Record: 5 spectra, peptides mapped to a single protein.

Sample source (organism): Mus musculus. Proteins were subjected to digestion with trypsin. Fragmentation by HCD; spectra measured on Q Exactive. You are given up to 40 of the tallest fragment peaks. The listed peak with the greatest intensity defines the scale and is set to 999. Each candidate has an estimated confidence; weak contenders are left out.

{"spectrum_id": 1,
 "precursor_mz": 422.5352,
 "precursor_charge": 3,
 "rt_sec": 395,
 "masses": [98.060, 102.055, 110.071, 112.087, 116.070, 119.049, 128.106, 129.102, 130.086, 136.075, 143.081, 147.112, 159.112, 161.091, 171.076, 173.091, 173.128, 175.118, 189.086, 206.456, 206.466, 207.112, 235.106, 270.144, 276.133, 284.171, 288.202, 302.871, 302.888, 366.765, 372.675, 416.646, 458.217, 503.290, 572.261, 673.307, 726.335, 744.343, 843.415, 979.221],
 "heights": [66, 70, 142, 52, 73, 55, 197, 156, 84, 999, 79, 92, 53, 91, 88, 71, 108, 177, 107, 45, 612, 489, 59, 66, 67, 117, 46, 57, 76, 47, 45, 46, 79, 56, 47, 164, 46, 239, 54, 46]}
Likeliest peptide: AYSTVATNC[+71.0371]HK (0.90)
Peak identities: 110.071: immonium H, 129.102: y1-H2O, 130.086: y1-NH3, 136.075: immonium Y, 147.112: y1, 161.091: int. ST-CO, 171.076: int. ST-H2O, 173.091: int. AT, 189.086: int. ST, 207.112: a2, 235.106: b2, 284.171: y2, 372.675: y6++, 458.217: y3, 572.261: y4, 673.307: y5, 726.335: y6-H2O, 744.343: y6, 843.415: y7

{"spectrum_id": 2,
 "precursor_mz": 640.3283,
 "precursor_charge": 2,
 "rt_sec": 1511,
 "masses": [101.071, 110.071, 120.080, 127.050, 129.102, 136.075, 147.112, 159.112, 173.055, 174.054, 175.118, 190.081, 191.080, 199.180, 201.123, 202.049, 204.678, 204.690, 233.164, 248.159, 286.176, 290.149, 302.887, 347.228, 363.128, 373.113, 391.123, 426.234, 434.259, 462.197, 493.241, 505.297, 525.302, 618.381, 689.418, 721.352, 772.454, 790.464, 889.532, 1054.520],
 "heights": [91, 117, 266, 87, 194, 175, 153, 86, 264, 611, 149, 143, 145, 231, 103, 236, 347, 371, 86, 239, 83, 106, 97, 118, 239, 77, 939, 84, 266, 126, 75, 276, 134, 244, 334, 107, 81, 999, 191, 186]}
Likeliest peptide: GDW[+31.9898]VTALASVTK (0.90)
Peak identities: 129.102: y1-H2O, 147.112: y1, 173.055: b2, 201.123: int. VT, 248.159: y2, 286.176: int. TAL, 347.228: y3, 363.128: a3, 373.113: b3-H2O, 391.123: b3, 434.259: y4, 505.297: y5, 618.381: y6, 689.418: y7, 772.454: y8-H2O, 790.464: y8, 889.532: y9

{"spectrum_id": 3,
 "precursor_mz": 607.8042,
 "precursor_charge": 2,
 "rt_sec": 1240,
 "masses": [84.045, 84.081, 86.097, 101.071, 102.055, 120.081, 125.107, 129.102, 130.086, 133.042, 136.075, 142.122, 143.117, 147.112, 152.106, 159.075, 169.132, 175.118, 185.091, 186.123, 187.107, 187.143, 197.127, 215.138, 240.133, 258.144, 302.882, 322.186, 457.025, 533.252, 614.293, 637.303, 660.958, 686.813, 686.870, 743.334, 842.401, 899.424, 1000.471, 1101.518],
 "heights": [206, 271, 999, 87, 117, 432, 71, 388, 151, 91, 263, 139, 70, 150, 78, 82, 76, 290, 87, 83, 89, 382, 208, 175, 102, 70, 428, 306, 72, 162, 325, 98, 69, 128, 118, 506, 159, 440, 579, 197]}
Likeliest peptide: LTTGVEYQ[+0.9840]FR (0.98)
Peak identities: 84.045: immonium E-H2O, 86.097: immonium L/I, 102.055: immonium E, 120.081: immonium F, 136.075: immonium Y, 159.075: int. TG, 175.118: y1, 187.143: a2, 197.127: b2-H2O, 215.138: b2, 240.133: int. TGV-H2O, 258.144: int. TGV, 322.186: y2, 614.293: y4, 743.334: y5, 842.401: y6, 899.424: y7, 1000.471: y8, 1101.518: y9

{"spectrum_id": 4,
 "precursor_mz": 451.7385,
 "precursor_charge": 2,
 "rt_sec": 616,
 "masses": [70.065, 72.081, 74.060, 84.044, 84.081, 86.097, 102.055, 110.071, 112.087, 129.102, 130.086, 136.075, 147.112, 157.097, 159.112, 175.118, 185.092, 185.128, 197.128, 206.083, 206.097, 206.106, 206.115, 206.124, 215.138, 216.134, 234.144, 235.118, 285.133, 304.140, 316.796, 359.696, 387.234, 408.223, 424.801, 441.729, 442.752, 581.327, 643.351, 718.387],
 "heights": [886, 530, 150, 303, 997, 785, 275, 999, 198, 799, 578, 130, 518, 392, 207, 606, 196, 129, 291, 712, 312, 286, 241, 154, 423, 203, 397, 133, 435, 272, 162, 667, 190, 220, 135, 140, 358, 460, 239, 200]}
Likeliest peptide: SPHFTVSK (0.99)
Peak identities: 70.065: immonium P, 72.081: immonium V, 74.060: immonium T, 84.081: immonium K-NH3, 110.071: immonium H, 129.102: y1-H2O, 130.086: y1-NH3, 147.112: y1, 157.097: a2, 185.092: b2, 216.134: y2-H2O, 234.144: y2, 235.118: int. PH, 285.133: int. HF, 304.140: b3-H2O, 359.696: y6++, 408.223: y7++, 581.327: y5, 718.387: y6

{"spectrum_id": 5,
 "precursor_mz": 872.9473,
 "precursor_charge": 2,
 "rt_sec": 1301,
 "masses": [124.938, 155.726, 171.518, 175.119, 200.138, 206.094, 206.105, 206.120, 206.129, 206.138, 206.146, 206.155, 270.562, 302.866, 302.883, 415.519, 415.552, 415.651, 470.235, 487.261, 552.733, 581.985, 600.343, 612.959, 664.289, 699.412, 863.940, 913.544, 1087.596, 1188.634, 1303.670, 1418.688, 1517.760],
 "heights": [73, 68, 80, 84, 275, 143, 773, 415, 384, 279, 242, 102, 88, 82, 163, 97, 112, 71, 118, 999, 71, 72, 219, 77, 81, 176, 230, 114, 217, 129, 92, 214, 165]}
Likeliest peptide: QVVDDTC[+71.0371]TLVIPQSR (0.90)
Peak identities: 175.119: y1, 200.138: a2, 470.235: y4-NH3, 487.261: y4, 600.343: y5, 699.412: y6, 863.940: parent-H2O++, 913.544: y8, 1087.596: y9, 1188.634: y10, 1303.670: y11, 1418.688: y12, 1517.760: y13

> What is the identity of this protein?
Titin (Ttn, A2ASS6).